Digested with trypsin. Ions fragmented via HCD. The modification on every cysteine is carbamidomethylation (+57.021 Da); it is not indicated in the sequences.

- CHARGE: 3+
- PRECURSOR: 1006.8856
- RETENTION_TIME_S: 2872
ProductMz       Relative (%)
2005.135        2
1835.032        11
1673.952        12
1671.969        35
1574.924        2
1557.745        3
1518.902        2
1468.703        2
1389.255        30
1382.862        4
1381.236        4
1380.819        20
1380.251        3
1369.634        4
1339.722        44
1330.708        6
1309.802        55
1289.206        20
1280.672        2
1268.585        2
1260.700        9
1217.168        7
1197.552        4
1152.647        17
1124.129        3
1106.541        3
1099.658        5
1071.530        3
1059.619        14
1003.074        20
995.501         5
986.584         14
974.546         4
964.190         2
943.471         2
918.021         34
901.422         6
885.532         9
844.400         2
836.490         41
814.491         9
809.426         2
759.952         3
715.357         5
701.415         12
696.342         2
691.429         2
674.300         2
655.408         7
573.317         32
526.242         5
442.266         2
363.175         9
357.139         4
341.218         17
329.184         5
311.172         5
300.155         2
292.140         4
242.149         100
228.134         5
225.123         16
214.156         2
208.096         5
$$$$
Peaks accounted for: 573.32: y5; 701.42: y6; 814.49: y7; 885.53: y8; 986.58: y9; 1099.66: y10; 1309.80: y12; 655.41: y12++; 1574.92: y15; 1671.97: y16; 836.49: y16++; 1835.03: y17; 918.02: y17++; 2005.14: y19; 1003.07: y19++; 1059.62: y20++; 1124.13: y21++; 1152.65: y22++; 1217.17: y23++; 1260.70: y24++; 1289.21: y25++; 1339.72: y26++; 1389.26: y27++; 242.15: b2; 341.22: b3; 442.27: b4; 715.36: b7; 901.42: b9; 1071.53: b11; 1280.67: y25-NH3++; 1330.71: y26-H2O++; 1380.25: y27-H2O++; 225.12: b2-NH3; 214.16: a2; 228.13: internal QV; 292.14: internal PGH; 300.16: internal GEL; 311.17: internal QVT-H2O; 329.18: internal QVT; 363.18: internal PGHA
Top candidate: IQVTGSEGELGIYPGHAPLLTAIKPGMIR (99%)
Mods: none
Precursor error: -0.7 ppm
Intensity explained: 86%
Backbone bonds with an ion: 20 of 28
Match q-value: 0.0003
Precursor neutral mass: 3017.635 Da
Stretches of unproven order: I1-Q2, G15-A17, P18-L19, P25-R29